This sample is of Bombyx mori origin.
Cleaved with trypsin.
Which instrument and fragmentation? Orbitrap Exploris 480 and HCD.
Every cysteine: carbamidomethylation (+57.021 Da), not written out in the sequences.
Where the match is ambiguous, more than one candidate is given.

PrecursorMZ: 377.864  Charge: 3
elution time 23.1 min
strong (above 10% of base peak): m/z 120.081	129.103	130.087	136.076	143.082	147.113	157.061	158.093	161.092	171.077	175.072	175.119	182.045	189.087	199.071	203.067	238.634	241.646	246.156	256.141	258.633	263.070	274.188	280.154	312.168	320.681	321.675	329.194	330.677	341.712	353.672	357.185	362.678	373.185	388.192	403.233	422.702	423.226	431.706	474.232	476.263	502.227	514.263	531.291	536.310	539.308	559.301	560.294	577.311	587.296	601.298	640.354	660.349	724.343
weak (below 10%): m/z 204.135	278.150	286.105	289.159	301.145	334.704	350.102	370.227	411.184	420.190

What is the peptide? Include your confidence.
1) TRDEVQEVR, almost certain

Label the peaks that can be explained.
158.09 -> y1-NH3, 175.12 -> y1, 274.19 -> y2, 373.19 -> b3, 403.23 -> y3, 474.23 -> a4, 502.23 -> b4, 514.26 -> y4-NH3, 531.29 -> y4, 601.30 -> b5

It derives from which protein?
Pyruvate dehydrogenase E1 component subunit alpha (l(b002), A5JTL8), residues 306 to 314.

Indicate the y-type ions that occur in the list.
y1, y2, y3 and y4.